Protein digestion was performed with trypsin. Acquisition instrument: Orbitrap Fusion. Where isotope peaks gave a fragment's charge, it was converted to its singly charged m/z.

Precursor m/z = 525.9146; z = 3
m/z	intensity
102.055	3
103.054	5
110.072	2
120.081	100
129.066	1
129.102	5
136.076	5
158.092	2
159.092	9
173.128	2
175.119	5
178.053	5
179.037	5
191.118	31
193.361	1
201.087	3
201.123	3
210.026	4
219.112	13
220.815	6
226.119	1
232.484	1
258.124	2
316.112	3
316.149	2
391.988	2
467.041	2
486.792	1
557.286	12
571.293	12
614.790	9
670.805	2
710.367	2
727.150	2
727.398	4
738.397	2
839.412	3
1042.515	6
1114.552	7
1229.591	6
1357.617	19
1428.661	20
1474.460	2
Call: FAEDAWERPAGGGGR (prob. 99%)
Formula: C68H98N22O22
Theoretical neutral mass: 1574.7226 Da
Explained intensity: 80%
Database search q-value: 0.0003
Measured neutral mass: 1574.722 Da
Order not shown by the fragments: W6-E7, P9-G14
Explained peaks:
imm E: 102.055
imm F: 120.081
internal AG: 129.066
y1-NH3: 158.092
imm W: 159.092
y1: 175.119
a2: 191.118
internal AE: 201.087
b2: 219.112
internal PAG: 226.119
internal AW: 258.124
internal AED: 316.112
y11^2: 557.286
y7: 571.293
y12^2: 614.790
y13-NH3^2: 670.805
y8-NH3: 710.367
y8: 727.398
y9-NH3: 839.412
y10: 1042.515
y13: 1357.617
y14: 1428.661